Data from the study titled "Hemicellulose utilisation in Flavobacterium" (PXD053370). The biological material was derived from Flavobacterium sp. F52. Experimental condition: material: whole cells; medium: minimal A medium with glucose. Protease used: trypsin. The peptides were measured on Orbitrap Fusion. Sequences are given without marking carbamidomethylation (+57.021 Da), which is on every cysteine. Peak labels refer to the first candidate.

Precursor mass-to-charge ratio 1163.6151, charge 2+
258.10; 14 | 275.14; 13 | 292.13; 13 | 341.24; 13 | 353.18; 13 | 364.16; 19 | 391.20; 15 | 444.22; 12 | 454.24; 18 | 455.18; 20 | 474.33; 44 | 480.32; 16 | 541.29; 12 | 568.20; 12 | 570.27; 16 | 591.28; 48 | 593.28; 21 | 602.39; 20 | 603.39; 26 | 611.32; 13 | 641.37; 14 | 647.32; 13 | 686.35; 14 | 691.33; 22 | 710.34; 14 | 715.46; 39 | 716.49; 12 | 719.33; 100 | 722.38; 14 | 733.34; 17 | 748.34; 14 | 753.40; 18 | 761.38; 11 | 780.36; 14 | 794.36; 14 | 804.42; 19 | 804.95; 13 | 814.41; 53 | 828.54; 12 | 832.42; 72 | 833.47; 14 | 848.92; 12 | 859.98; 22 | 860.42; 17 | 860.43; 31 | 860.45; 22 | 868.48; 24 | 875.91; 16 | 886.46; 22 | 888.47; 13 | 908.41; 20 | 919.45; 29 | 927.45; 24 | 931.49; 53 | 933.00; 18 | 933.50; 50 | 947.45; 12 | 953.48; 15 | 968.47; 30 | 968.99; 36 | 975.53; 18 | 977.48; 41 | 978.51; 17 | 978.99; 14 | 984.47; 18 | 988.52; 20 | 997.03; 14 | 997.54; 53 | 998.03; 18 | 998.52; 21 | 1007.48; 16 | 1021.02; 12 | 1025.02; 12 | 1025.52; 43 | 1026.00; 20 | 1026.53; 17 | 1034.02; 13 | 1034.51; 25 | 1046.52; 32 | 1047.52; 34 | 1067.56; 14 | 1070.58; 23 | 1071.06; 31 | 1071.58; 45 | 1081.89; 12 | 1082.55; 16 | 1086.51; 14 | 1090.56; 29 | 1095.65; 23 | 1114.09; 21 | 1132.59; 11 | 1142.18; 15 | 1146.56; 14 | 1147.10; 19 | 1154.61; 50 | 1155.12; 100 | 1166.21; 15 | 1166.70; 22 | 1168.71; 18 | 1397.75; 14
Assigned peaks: 474.33 y4, 602.39 y5 +Q, 715.46 y6 +I, 828.54 y7 +I, 868.48 y15++, 933.00 y16++ +E, 997.03 y18++ +GA, 1070.58 y19++ +F, 1114.09 y20++ +S, 391.20 b4, 591.28 b6 +AE, 719.33 b7 +Q, 832.42 b8 +I, 931.49 b9 +V, 1046.52 b10 +D, 977.48 b18++, 1034.02 b19++ +L, 1090.56 b20++ +I, 859.98 y15-NH3++, 988.52 y18-NH3++, 444.22 b5-H2O, 814.41 b8-H2O, 968.47 b18-H2O++, 1025.02 b19-H2O++, 1025.52 b19-NH3++, 691.33 a7, 804.42 a8, 1154.61 prec-H2O++, 1155.12 prec-NH3++, 292.13 SFG internal, 1034.51 b19++ isotope, 1047.52 b10 isotope
Candidate sequences:
1. VSFGAEQIVDN[Deamidated]AHEIIQTLIK | possible, 60%
2. other | possible, 40%
Precursor neutral mass: 2325.216 Da